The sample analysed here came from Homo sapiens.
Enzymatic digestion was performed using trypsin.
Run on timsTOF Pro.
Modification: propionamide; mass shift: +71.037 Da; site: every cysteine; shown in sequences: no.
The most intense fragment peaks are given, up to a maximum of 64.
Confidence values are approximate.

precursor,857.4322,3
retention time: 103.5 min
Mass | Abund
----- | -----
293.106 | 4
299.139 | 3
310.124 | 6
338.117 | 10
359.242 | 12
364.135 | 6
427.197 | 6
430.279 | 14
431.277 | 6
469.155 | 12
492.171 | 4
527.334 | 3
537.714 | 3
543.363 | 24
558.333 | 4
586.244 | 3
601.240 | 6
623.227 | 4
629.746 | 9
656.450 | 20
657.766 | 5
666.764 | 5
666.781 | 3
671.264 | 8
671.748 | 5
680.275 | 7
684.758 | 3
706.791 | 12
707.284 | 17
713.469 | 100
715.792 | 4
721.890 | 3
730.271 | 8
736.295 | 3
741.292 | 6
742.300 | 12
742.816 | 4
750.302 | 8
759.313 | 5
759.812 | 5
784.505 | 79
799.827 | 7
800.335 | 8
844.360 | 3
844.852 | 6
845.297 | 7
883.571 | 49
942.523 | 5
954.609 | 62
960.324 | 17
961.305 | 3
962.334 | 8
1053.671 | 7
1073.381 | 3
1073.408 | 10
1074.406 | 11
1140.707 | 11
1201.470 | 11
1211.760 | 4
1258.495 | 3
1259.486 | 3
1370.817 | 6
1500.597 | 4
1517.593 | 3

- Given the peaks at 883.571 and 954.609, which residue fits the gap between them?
  The peaks are 71.038 apart, matching alanine (A) with residue mass 71.037.

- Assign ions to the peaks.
  y7 713.469; y8 784.505; y10 954.609; y9 883.571; y5 543.363; y6 656.450; b7 960.324; y4 430.279; b3 469.155; y3 359.242; b9 1201.470; b8 isotope 1074.406; y12 1140.707; b2 338.117; b8 1073.408; b5 730.271; b6 845.297; y11 1053.671; a2 310.124; b13-NH3 1500.597; internal FNDD 492.171; y13 1211.760; y11 2+ 527.334; b13 1517.593; b10 1258.495

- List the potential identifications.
  YCMFNDDIQGTASVAVAGILAALR, probability 99%

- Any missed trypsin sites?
  Missed sites: 0.

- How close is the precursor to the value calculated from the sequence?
  m/z calculated: 857.4296. Resulting error: +3.1 ppm.

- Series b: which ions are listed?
  b2, b3, b5, b6, b7, b8, b9, b10 and b13.